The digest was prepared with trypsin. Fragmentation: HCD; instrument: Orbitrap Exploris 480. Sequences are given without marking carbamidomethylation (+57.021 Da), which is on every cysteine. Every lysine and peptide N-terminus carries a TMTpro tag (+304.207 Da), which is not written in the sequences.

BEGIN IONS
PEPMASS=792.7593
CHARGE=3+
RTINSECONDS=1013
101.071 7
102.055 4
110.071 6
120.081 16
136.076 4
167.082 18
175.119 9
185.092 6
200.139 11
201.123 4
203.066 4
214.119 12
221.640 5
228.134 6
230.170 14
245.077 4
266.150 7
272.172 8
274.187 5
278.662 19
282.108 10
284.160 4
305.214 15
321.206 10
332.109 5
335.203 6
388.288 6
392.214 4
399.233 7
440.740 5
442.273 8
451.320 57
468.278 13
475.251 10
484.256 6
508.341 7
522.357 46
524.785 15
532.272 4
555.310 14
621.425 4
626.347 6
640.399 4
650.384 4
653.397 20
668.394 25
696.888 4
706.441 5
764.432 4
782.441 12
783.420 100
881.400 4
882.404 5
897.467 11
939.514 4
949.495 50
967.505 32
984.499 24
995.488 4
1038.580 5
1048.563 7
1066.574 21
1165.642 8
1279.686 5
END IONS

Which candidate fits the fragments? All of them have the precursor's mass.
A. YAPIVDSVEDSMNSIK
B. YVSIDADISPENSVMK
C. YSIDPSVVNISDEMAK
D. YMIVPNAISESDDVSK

Selected: C, YSIDPSVVNISDEMAK. Matched ions (b and y): 2 for A, 2 for B, 14 for C and 2 for D.

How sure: high, 99%
Assignments: 783.420 (b4+), 451.320 (y1+), 949.495 (b6-H2O+), 522.357 (y2+), 967.505 (b6+), 668.394 (b3+), 984.499 (y6+), 1066.574 (b7+), 653.397 (y3+), 167.082 (PS-H2O internal), 305.214 (tag ion), 555.310 (b2+), 468.278 (b1+), 214.119 (VN internal), 782.441 (y4+), 200.139 (NI-CO internal), 897.467 (y5+), 1165.642 (b8+), 1048.563 (b7-H2O+), 266.150 (PSV-H2O internal), 185.092 (PS internal), 228.134 (NI internal), 1038.580 (a7+), 332.109 (SDE internal), 1279.686 (b9+), 136.076 (Y immonium), 201.123 (SI internal), 245.077 (DE internal), 284.160 (PSV internal), 203.066 (SD internal), 640.399 (a3+), 650.384 (b3-H2O+), 764.432 (y4-H2O+), 102.055 (E immonium), 939.514 (a6+)